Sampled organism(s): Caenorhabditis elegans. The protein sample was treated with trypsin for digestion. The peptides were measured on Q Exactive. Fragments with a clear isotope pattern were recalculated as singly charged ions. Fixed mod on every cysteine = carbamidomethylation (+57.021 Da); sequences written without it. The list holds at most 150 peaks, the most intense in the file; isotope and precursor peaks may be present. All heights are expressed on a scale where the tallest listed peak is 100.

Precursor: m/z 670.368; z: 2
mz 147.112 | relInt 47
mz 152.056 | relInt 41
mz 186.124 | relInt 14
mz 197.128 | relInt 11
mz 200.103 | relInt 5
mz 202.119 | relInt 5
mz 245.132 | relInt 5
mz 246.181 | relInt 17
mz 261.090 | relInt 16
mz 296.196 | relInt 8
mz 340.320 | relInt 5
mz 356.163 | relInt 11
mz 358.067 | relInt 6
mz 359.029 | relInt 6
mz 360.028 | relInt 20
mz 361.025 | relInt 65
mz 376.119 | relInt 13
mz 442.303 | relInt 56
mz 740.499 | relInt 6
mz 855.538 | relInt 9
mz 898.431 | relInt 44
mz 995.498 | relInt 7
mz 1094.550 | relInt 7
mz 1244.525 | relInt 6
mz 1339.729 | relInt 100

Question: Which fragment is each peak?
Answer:
p	1339.729
y4	442.303
y1	147.112
b8	898.431
y2	246.181
int(ME)	261.090
int(MED)	376.119
a2	197.128
b3	356.163
y8	855.538
int(VPV)	296.196
b10	1094.550
b9	995.498
y7	740.499
int(IM)	245.132

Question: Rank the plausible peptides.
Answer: [-17.0265]-QIMEDAKVPVVK, 99%